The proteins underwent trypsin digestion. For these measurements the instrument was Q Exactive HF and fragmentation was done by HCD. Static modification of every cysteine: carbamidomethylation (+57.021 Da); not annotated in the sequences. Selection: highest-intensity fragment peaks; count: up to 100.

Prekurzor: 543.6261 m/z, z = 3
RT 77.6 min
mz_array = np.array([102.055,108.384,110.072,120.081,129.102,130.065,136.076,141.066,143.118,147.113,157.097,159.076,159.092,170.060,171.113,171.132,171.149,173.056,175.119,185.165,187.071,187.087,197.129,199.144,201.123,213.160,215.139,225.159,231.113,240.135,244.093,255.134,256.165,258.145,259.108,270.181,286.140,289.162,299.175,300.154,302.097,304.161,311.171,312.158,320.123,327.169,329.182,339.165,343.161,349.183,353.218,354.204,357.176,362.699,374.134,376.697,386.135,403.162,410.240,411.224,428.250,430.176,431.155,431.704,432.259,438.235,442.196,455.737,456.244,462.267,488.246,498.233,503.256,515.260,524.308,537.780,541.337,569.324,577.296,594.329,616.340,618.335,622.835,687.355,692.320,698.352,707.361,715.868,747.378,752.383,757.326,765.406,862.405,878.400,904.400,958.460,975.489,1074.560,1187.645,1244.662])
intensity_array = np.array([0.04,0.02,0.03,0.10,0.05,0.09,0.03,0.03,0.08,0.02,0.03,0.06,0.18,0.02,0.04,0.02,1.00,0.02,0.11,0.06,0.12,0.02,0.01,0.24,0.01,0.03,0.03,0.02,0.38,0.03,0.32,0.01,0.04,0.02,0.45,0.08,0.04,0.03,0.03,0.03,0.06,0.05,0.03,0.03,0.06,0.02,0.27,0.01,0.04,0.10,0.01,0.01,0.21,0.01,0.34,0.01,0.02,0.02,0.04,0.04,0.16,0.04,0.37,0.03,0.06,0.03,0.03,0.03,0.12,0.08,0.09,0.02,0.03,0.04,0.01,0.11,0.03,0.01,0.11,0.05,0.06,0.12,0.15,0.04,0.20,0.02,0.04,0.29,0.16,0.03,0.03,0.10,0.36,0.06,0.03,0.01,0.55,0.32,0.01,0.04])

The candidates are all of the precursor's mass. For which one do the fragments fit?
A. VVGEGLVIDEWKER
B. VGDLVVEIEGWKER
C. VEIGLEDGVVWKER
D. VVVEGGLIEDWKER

Option A: VVGEGLVIDEWKER.

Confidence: secure
Peak assignments: 175.119 y1+ | 304.161 y2+ | 432.259 y3+ | 618.335 y4+ | 747.378 y5+ | 862.405 y6+ | 431.704 y6++ | 975.489 y7+ | 488.246 y7++ | 1074.560 y8+ | 537.780 y8++ | 1187.645 y9+ | 594.329 y9++ | 1244.662 y10+ | 622.835 y10++ | 687.355 y11++ | 715.868 y12++ | 765.406 y13++ | 199.144 b2+ | 256.165 b3+ | 958.460 y7-NH3+ | 707.361 y12-NH3++ | 171.149 a2+ | 129.102 VG-CO internal | 143.118 GL-CO internal | 157.097 VG internal | 159.076 GE-CO internal | 171.113 GL internal | 185.165 LV-CO internal | 187.071 GE internal | 213.160 LV internal | 240.135 KE-H2O internal | 244.093 GEG internal | 258.145 KE internal | 270.181 GLV internal | 286.140 VGE internal | 300.154 EGL internal | 343.161 VGEG internal | 357.176 GEGL internal | 431.155 DEW internal | 102.055 imm. E | 159.092 imm. W